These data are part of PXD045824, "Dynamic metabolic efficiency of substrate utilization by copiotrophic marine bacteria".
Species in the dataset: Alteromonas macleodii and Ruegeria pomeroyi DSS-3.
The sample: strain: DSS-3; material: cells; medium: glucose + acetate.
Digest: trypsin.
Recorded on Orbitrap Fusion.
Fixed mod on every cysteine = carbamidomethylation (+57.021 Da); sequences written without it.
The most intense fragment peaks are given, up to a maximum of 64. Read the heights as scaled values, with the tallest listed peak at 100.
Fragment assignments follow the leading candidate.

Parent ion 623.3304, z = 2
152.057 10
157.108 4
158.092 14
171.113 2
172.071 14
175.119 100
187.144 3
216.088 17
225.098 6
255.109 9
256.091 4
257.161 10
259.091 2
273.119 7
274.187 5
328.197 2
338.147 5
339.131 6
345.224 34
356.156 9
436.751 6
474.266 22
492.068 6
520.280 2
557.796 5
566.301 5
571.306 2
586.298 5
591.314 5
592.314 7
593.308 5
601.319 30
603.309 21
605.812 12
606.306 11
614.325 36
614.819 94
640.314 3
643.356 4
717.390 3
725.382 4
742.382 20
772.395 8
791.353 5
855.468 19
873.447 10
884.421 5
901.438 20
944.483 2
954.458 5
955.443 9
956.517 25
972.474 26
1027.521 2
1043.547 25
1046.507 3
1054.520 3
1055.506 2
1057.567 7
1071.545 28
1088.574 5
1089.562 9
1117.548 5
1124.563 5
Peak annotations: 175.119 [y1]; 274.187 [y2]; 345.224 [y3]; 474.266 [y4]; 603.309 [y5]; 436.751 [y7^2]; 172.071 [b2]; 273.119 [b3]; 643.356 [b6]; 772.395 [b7]; 901.438 [b8]; 972.474 [b9]; 1071.545 [b10]; 157.108 [y1-18]; 158.092 [y1-17]; 257.161 [y2-17]; 328.197 [y3-17]; 742.382 [y6-17]; 855.468 [y7-17]; 956.517 [y8-17]; 1057.567 [y9-17]; 557.796 [y10-17^2]; 255.109 [b3-18]; 256.091 [b3-17]; 356.156 [b4-18]; 954.458 [b9-18]; 955.443 [b9-17]; 1054.520 [b10-17]; 873.447 [a8]; 944.483 [a9]; 1043.547 [a10]; 614.325 [precursor-18^2]; 614.819 [precursor-17^2]; 171.113 [internal AV]; 259.091 [internal EE]
Candidate: NGTTLREEAVR
P(correct): 99%
Calculated mass: 1244.6473 Da; Precursor error: -0.9 ppm; Bond coverage: 8 of 10; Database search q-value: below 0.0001; Protein: Fumarate hydratase class II (fumC, Q5LS64); Position in protein: 431-441; Residues the ladder does not order: N1-G2, L5-R6